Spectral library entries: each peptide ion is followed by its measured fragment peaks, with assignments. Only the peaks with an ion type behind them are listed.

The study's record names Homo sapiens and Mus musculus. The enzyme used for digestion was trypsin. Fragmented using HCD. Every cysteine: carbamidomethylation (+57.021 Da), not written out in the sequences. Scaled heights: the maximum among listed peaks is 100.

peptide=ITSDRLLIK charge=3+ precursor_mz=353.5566
129.102 51 y1-H2O
129.114 3 Imm-R
130.086 60 y1-NH3
147.113 76 y1
161.092 10 TS-CO internal
187.144 24 y3^2+
189.087 5 TS internal
215.139 8 b2
242.186 3 y2-H2O
260.196 19 y2
287.154 2 b5^2+
321.738 5 y5^2+
343.700 3 b6^2+
373.279 3 y3
422.766 35 y7^2+
460.216 8 TSDR internal
464.281 8 y8-H2O^2+
473.290 100 y8^2+
545.308 3 a5
555.294 3 b5-H2O
556.273 2 b5-NH3
573.301 19 b5
642.471 3 y5
658.387 23 a6
668.368 5 b6-H2O
686.383 78 b6
740.480 3 y6-NH3
757.490 10 y6
771.473 30 a7
781.457 3 b7-H2O
799.465 47 b7
826.513 3 y7-H2O
827.507 3 y7-NH3
844.528 8 y7
Estimated confidence: high

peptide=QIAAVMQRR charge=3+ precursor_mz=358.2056
112.087 6 Imm-R-NH3
115.086 8 AA-CO internal
143.081 5 AA internal
175.119 13 y1
214.155 6 a2
224.139 3 b2-H2O
225.123 3 b2-NH3
242.150 3 b2
287.150 2 y4-NH3^2+
295.662 7 y4^2+
345.196 17 y5^2+
352.202 46 precursor-H2O^3+
366.212 4 b4-H2O
380.715 29 y6^2+
407.719 2 y7-NH3^2+
416.234 100 y7^2+
442.252 4 y3-NH3
449.747 2 b8^2+
472.777 5 y8^2+
573.294 12 y4-NH3
590.317 3 y4
672.360 5 y5-NH3
743.395 3 y6-NH3
Estimated confidence: high

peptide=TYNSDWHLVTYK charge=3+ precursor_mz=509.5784
110.071 36 Imm-H
129.102 24 y1-H2O
130.086 21 y1-NH3
136.075 67 Imm-Y
147.113 30 y1
159.091 14 Imm-W
237.123 100 a2
310.176 14 y2
411.226 13 y3
574.793 12 y9^2+
609.293 15 b10^2+
631.809 17 y10^2+
760.440 11 y6
Estimated confidence: high

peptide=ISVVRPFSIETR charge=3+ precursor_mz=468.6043
120.081 12 Imm-F
158.093 2 y1-NH3
159.113 2 SV-CO internal
169.097 1 SV-H2O internal
173.128 10 a2
175.119 5 y1
183.112 1 b2-H2O
187.108 3 SV internal
201.123 7 b2
259.139 2 y2-NH3
276.167 17 y2
282.181 1 b3-H2O
355.248 2 VVR internal
405.210 2 y3
442.275 2 SVVR internal
494.768 2 y8-NH3^2+
503.280 3 y8^2+
518.298 1 y4
552.810 12 y9^2+
602.345 35 y10^2+
605.324 2 y5
636.852 3 y11-H2O^2+
645.861 100 y11^2+
849.447 13 y7
858.525 1 a8
886.513 2 b8
988.524 3 y8-NH3
1087.590 1 y9-NH3
Estimated confidence: high

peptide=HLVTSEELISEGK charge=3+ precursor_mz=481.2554
110.071 100 Imm-H
129.102 58 y1-H2O
130.086 31 y1-NH3
147.112 40 y1
204.134 57 y2
251.150 38 b2
333.174 16 y3
350.218 18 b3
420.208 82 y4
533.292 62 y5
667.342 29 b6
796.383 60 b7
Estimated confidence: high